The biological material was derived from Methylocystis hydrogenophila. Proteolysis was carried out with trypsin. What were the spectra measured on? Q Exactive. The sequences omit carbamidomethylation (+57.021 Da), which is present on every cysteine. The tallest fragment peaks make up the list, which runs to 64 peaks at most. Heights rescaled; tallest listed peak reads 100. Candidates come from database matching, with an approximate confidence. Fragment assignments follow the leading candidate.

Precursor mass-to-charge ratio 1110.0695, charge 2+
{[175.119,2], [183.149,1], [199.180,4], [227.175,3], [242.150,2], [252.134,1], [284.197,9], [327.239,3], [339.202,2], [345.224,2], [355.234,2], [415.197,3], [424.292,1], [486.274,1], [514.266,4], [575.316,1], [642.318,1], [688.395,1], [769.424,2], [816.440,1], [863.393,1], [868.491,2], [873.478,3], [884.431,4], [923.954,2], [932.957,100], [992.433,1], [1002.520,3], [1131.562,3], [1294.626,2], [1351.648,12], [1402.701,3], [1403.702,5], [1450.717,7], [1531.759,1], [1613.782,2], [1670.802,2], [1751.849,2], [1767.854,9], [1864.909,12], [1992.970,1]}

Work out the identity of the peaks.
y1 at 175.119; y3 at 345.224; y5 at 575.316; y6 at 688.395; y9 at 873.478; y10 at 1002.520; y11 at 1131.562; y12 at 1294.626; y13 at 1351.648; y14 at 1450.717; y15 at 1613.782; y16 at 1670.802; y17 at 1767.854; y17++ at 884.431; y18 at 1864.909; y18++ at 932.957; y20 at 1992.970; b2 at 227.175; b3 at 284.197; b4 at 355.234; b8 at 769.424; b9 at 868.491; y18-H2O++ at 923.954; a2 at 199.180; a4 at 327.239; internal IGA at 242.150; internal PPG at 252.134; internal IGAP at 339.202; internal PPGY at 415.197; internal PPGYV at 514.266

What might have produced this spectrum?
LIGAPPGYVGYEEGGALTEAVR (prob. 0.99)

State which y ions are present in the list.
y1, y3, y5, y6, y9, y10, y11, y12, y13, y14, y15, y16, y17, y18 and y20.

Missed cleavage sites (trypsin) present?
No, none.

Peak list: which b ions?
b2, b3, b4, b8 and b9.